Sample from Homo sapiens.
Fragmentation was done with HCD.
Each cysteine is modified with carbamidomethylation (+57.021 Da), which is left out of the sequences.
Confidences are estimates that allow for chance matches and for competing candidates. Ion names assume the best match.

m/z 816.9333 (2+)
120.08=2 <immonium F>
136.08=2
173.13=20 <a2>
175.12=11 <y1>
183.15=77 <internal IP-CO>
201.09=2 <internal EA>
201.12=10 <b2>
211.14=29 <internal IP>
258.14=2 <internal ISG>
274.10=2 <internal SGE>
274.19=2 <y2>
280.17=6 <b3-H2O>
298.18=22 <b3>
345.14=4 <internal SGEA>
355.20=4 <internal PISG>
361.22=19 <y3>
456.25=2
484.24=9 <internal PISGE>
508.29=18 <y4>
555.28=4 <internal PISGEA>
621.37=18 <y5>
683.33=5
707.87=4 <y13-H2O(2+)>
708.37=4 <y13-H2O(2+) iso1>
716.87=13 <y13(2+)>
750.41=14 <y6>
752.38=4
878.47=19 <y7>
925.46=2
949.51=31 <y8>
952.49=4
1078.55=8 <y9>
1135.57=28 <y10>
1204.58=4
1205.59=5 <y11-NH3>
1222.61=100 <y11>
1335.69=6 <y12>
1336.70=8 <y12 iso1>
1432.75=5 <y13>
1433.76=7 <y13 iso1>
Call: SIPISGEAQELFSVR - 0.99
Molecular formula: C72H117N19O24; Theoretical neutral mass: 1631.8519 Da; Mass error: +0.1 ppm; Bond coverage: 13 of 14; Protein match: BCAS3 microtubule associated cell migration factor (BCAS3, Q9H6U6); Protein positions: 105-119; Protein's organism: Homo sapiens